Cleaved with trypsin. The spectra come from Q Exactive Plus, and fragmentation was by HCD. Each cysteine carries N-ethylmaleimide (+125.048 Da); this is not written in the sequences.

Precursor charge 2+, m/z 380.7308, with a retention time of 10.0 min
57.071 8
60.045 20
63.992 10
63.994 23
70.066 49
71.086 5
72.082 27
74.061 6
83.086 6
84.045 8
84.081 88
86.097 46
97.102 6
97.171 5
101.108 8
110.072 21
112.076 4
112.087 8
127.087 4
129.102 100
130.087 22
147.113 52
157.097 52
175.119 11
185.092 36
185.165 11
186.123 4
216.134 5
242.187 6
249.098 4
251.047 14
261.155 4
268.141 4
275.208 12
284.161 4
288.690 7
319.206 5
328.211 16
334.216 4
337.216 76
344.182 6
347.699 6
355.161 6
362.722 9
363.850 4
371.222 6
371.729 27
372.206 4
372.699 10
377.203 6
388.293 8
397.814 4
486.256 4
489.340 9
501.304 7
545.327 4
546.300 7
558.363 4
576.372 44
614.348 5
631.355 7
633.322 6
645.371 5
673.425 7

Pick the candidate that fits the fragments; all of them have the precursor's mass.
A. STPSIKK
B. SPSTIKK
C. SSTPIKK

The answer is B. The number of matched b and y ions is 7 for A, 11 for B and 7 for C.

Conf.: near certain
Matched peaks:
60.05 → a1
70.07 → immonium P
74.06 → immonium T
84.08 → immonium K-NH3
86.10 → immonium L/I
101.11 → immonium K
129.10 → y1-H2O
130.09 → y1-NH3
147.11 → y1
157.10 → a2
185.09 → b2
242.19 → int. IK
275.21 → y2
288.69 → y5++
328.21 → y6-H2O++
337.22 → y6++
355.16 → b4-H2O
371.73 → p-H2O++
388.29 → y3
486.26 → b5
489.34 → y4
558.36 → y5-H2O
576.37 → y5
614.35 → b6
673.43 → y6